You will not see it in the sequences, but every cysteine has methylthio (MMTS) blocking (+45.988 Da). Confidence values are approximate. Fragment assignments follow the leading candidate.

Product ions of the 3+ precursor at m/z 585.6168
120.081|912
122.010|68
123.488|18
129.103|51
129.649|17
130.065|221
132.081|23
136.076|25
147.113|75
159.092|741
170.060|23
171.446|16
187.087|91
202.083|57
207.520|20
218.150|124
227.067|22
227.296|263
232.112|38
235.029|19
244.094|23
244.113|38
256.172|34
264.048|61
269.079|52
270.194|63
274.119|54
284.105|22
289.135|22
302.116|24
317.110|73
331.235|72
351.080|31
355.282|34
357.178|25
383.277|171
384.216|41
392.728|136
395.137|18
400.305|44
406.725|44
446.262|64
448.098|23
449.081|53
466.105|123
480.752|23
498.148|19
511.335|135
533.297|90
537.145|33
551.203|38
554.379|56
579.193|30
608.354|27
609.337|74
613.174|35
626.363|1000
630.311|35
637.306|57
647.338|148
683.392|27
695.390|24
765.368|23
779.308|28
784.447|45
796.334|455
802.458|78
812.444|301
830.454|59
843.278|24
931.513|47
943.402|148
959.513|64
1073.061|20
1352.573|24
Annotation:
- imm. F, 120.08
- y1-H2O, 129.10
- y1, 147.11
- imm. W, 159.09
- internal NS, 202.08
- y2, 218.15
- internal QD, 244.09
- b4++, 256.17
- internal CN, 264.05
- b2, 270.19
- internal DW-CO, 274.12
- internal DW, 302.12
- internal NSD, 317.11
- y3, 331.24
- internal CNS, 351.08
- a3, 355.28
- internal IQD, 357.18
- b3, 383.28
- b6++, 406.73
- y4, 446.26
- internal CNSD, 466.11
- internal FCNS, 498.15
- b4, 511.34
- y5, 533.30
- b5-H2O, 608.35
- b5-NH3, 609.34
- b5, 626.36
- y6-NH3, 630.31
- y6, 647.34
- y7-NH3, 779.31
- a6, 784.45
- y7, 796.33
- b6, 812.44
- a7, 931.51
- y8, 943.40
- b7, 959.51
Peptide: RLIQDWFCNSDIAK, 0.99
Elemental formula: C77H119N21O22S2 | Calculated mass: 1753.8280 Da | Intensity explained: 75% | Bond coverage: 12 of 13 | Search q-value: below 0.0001 | Order not shown by the fragments: R1-L2

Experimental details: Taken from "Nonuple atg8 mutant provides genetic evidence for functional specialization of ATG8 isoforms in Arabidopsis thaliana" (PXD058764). The sample is from Arabidopsis thaliana. Sample details: strain: Col-0; material: seedlings, 7-day-old; extract: streptavidin pull-down of biotinylated proteins, on-bead trypsin digest. The enzyme used for digestion was trypsin. The instrument was Orbitrap Exploris 480, and the fragmentation method was HCD.